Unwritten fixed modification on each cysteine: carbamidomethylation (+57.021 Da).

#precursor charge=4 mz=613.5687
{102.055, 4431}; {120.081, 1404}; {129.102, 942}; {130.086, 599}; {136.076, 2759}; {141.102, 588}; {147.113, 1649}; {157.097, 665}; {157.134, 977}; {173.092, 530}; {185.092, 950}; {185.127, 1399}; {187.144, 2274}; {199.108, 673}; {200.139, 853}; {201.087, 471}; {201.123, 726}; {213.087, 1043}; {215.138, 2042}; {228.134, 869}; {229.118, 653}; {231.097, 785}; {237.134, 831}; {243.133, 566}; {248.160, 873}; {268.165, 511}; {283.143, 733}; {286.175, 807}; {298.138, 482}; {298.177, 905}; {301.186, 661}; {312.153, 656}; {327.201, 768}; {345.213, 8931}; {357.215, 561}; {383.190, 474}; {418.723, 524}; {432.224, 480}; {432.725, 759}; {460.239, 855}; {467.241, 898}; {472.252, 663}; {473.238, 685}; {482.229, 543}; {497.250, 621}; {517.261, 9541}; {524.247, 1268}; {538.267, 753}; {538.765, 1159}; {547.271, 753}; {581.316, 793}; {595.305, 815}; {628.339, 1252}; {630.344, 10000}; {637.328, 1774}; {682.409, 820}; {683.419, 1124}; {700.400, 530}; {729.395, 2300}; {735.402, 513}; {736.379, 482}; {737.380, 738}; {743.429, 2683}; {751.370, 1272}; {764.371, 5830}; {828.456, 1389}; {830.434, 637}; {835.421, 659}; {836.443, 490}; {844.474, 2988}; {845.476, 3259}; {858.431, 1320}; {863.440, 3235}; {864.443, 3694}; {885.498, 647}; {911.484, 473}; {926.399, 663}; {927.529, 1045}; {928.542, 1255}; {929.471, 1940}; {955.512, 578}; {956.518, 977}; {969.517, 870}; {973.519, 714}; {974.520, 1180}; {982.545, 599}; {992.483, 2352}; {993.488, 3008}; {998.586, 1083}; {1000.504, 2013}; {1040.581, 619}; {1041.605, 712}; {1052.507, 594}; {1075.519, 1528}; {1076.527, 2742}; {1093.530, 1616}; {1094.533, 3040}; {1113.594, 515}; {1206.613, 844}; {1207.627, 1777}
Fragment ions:
E immonium 102.055
y(1)-H2O 129.102
y(1)-NH3 130.086
y(1) 147.113
b(2) 237.134
y(4) 472.252
b(9)-H2O++ 482.229
b(5) 524.247
y(6) 628.339
b(6) 637.328
y(7) 729.395
y(15)++ 735.402
b(7) 751.370
y(8) 858.431
y(9) 929.471
y(19)-NH3++ 955.512
y(10) 1000.504
b(10) 1052.507
b(22)-NH3++ 1075.519
y(11) 1113.594
Peptide matches:
1. VHATDINTEALATLAAETGVSTHK via the M+1 peak - 90%
Chemical formula: C104H172N30O38 | Explained intensity: 18% | Order not fixed by the main ion series: V1-H2, A3-D5, T8-E9, L11-T13, G19-V20, S21-H23
Probable second peptide in the scan: YFRPAEVETLLGDPTK/3 at m/z 612.66, with y(2) 248.160, y(3) 345.213, y(4) 460.239, b(3) 467.241, y(5) 517.261, y(6) 630.344, y(7) 743.429, b(6) 764.371, y(8) 844.474, b(7) 863.440, y(9) 973.519, b(8) 992.483, b(9) 1093.530, b(10) 1206.613

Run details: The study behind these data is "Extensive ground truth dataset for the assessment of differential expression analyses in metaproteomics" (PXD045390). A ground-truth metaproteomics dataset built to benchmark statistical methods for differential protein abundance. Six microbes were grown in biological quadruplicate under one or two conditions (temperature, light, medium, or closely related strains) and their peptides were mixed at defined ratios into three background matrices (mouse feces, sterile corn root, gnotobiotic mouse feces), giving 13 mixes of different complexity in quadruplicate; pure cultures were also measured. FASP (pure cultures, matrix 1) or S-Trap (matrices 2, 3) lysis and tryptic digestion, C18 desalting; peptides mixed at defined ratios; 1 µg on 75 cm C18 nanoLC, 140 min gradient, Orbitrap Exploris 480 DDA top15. Protein digestion was performed with trypsin. The peptide ions were fragmented by HCD; the mass spectrometer was Orbitrap Exploris 480.